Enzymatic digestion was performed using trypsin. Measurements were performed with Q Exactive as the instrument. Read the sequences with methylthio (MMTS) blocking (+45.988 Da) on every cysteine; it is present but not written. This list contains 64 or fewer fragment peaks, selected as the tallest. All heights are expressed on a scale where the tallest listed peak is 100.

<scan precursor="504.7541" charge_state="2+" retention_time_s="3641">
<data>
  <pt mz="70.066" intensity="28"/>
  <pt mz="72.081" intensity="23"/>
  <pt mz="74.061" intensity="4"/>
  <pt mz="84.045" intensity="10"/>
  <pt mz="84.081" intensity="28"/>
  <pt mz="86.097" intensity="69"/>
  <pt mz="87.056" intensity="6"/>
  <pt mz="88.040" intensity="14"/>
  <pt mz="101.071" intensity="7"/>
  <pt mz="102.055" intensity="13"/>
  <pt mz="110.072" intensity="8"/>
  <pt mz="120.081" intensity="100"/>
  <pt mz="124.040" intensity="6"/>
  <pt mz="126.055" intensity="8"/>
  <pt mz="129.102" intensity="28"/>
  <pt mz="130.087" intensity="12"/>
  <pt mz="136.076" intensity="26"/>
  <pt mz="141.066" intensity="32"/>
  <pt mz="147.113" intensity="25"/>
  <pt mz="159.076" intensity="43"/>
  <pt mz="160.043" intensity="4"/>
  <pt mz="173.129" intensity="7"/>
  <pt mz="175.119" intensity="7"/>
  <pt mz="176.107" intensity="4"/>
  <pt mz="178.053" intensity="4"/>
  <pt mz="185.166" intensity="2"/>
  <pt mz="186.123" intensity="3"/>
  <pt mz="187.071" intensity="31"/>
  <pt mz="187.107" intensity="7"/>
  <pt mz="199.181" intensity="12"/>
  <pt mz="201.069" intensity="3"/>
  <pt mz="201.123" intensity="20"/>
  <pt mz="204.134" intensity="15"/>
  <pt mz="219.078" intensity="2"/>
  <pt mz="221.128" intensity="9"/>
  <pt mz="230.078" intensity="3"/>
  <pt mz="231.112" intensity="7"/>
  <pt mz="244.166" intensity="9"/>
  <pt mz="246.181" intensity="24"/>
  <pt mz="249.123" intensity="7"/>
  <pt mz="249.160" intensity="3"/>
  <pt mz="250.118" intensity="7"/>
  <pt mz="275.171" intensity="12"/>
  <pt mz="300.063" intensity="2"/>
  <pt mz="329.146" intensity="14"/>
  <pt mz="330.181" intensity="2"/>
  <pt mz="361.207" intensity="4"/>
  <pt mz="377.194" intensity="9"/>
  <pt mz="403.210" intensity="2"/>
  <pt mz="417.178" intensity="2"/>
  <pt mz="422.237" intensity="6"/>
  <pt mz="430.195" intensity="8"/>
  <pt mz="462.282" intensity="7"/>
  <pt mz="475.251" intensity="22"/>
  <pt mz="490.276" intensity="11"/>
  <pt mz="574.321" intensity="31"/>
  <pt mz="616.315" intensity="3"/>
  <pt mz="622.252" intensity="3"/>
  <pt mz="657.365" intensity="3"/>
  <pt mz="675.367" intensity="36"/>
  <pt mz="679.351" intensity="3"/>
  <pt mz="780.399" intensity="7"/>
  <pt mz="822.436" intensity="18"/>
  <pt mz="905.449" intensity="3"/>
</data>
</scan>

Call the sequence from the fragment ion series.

The 2+ precursor ion, m/z 504.7541, has neutral mass 1007.494 Da.

The y series is read from the C-terminus and starts from water plus a proton (19.018):
y1 147.113: +128.095 = K
y2 246.181: +99.068 = V
y3 361.207: +115.026 = D
y4 475.251: +114.044 = N
y5 574.321: +99.070 = V
y6 675.367: +101.046 = T
y7 822.436: +147.069 = F
MH+ minus the last y ion: 186.06 = tentatively W, or A + D, or E + G, order unknown

What the steps support is (186.06 Da)FTVNDVK; they leave the rest open.

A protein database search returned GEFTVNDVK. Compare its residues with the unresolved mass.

The gap of 186.06 is GE, calculated 186.064.
Peptide mass: 1007.492 Da (calculated).

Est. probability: 99%
Matched peaks:
72.081 → Imm-V
74.061 → Imm-T
84.045 → Imm-E-H2O
84.081 → Imm-K-NH3
87.056 → Imm-N
88.040 → Imm-D
102.055 → Imm-E
120.081 → Imm-F
129.102 → y1-H2O
130.087 → y1-NH3
147.113 → y1
159.076 → a2
173.129 → internal-TV-CO
187.071 → b2
201.123 → internal-TV
221.128 → internal-FT-CO
230.078 → internal-ND
231.112 → internal-FT-H2O
246.181 → y2
249.123 → internal-FT
329.146 → internal-VND
361.207 → y3
403.210 → y7-NH3(2+)
417.178 → b4-H2O
430.195 → internal-TVND
475.251 → y4
574.321 → y5
675.367 → y6
822.436 → y7